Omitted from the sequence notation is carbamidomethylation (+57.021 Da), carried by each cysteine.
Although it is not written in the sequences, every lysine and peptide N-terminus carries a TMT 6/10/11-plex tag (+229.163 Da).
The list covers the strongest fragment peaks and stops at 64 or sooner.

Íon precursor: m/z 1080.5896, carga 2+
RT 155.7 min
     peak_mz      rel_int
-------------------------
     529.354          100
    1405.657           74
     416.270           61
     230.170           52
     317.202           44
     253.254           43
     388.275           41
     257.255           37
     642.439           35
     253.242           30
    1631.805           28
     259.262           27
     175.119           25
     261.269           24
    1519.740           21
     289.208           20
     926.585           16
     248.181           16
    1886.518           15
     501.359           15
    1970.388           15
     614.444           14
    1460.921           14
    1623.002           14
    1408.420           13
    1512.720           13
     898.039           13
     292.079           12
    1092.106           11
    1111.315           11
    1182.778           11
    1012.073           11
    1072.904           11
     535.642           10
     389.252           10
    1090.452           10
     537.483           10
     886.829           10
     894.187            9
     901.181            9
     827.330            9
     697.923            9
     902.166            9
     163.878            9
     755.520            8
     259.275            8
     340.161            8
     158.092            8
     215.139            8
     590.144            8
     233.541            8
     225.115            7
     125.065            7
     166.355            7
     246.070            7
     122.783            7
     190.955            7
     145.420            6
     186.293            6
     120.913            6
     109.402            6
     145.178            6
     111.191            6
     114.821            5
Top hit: SVLIIGGGPASVMCAETLR
Confidence: probable
Modifications: only the fixed ones | Chemical formula: C90[13C]4H163N24[15N]O28S2 | Theoretical neutral mass: 2159.1645 Da | Error: +0.1 ppm | Share of listed intensity explained: 48% | Cleavages seen: 8 of 18 | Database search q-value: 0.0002 | Protein match: Rieske domain-containing protein (MGAL_10B086507, A0A8B6CDT6) | Residues: 519-537 | Observed mass: 2159.165 Da | Order not fixed by the main ion series: P9-E16, T17-L18
Peaks accounted for: 175.119 y1; 389.252 y3; 1405.657 y14; 317.202 b1; 416.270 b2; 529.354 b3; 642.439 b4; 755.520 b5; 926.585 b8; 158.092 y1-NH3; 289.208 a1; 388.275 a2; 501.359 a3; 614.444 a4; 215.139 int TL; 292.079 int MC; 230.170 whole tag

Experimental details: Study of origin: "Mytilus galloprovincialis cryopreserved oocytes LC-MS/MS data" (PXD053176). The sample comes from Mytilus galloprovincialis. Recorded for this sample: material: oocytes; multiplexed conditions: seawater control, DMSO 1.5 M, ethylene glycol 1.5 M, each cryoprotectant with flash freezing or monitored slow freezing; fraction: 7. Protease: trypsin. Mass spectrometer: LTQ Orbitrap Elite.